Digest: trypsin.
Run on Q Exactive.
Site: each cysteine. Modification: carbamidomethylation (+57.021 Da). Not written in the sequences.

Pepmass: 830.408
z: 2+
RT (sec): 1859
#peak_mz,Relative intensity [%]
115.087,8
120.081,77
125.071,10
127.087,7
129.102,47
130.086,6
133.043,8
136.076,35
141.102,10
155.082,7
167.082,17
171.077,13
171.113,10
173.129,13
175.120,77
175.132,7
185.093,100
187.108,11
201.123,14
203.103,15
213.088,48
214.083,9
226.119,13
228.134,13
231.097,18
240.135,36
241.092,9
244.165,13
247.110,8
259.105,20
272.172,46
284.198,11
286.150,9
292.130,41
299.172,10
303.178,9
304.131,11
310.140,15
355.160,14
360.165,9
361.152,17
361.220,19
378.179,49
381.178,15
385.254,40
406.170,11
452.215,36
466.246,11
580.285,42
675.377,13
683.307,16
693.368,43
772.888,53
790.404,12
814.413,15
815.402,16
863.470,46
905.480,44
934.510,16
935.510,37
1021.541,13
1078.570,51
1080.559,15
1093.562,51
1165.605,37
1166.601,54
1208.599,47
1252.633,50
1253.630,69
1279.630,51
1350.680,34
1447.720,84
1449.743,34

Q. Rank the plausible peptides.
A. DPPAADSTSSQAFPLR, 0.99

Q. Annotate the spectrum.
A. 120.081 immonium F, 175.120 y1+, 185.093 a2+, 213.088 b2+, 240.135 int(PAA), 292.130 b3-H2O+, 310.140 b3+, 355.160 int(PAAD), 381.178 b4+, 385.254 y3+, 452.215 b5+, 772.888 y15++, 905.480 y8+, 1093.562 y10+, 1208.599 y11+, 1279.630 y12+, 1350.680 y13+, 1447.720 y14+

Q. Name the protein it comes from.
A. Gag protein (Q6YIY0), residues 201 to 216.

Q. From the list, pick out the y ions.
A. y1, y3, y8, y10, y11, y12, y13, y14 and y15.

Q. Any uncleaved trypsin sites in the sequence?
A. Count: 0.

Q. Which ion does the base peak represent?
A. The peak at m/z 185.093 belongs to a2+, i.e. the first 2 residues (DP), charge 1+, minus CO.